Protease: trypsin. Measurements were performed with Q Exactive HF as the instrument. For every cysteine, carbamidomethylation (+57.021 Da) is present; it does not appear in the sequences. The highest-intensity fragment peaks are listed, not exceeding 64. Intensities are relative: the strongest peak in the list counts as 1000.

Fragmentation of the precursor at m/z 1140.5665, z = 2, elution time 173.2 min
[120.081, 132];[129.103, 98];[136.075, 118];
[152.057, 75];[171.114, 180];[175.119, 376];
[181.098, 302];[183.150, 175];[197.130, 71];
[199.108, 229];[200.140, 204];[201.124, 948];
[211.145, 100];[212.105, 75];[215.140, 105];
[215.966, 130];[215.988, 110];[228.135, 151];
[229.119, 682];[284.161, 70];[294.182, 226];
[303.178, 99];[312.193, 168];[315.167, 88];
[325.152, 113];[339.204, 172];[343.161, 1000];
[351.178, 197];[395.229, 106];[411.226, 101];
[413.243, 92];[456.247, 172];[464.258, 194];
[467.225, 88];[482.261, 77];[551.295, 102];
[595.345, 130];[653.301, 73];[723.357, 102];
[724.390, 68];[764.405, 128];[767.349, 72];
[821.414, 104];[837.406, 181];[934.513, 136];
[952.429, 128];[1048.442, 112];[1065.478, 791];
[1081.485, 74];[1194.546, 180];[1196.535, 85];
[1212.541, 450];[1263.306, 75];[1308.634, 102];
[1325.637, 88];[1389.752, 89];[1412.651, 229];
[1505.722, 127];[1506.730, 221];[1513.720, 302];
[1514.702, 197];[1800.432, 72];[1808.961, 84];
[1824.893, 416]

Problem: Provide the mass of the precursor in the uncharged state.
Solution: 2279.118 Da, the result of (m/z minus 1.00728) times 2.

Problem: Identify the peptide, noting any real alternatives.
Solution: DLNLPTLTSIFPNSNWYER
ID confidence: 0.99

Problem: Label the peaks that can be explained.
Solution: 120.081 immonium F, 136.075 immonium Y, 171.114 int. PT-CO, 175.119 y1, 181.098 int. PT-H2O, 183.150 int. LP-CO, 197.130 int. TL-H2O, 199.108 int. PT, 200.140 int. LN-CO, 201.124 a2, 211.145 int. LP, 212.105 int. PN, 215.140 int. TL, 228.135 int. LN, 229.119 b2, 294.182 int. LPT-H2O, 312.193 int. LPT, 315.167 a3, 325.152 b3-H2O, 343.161 b3, 413.243 int. PTLT, 456.247 b4, 467.225 y3, 653.301 y4, 767.349 y5, 1048.442 y8-NH3, 1065.478 y8, 1194.546 y9-H2O, 1212.541 y9, 1325.637 y10, 1412.651 y11, 1513.720 y12, 1824.893 y15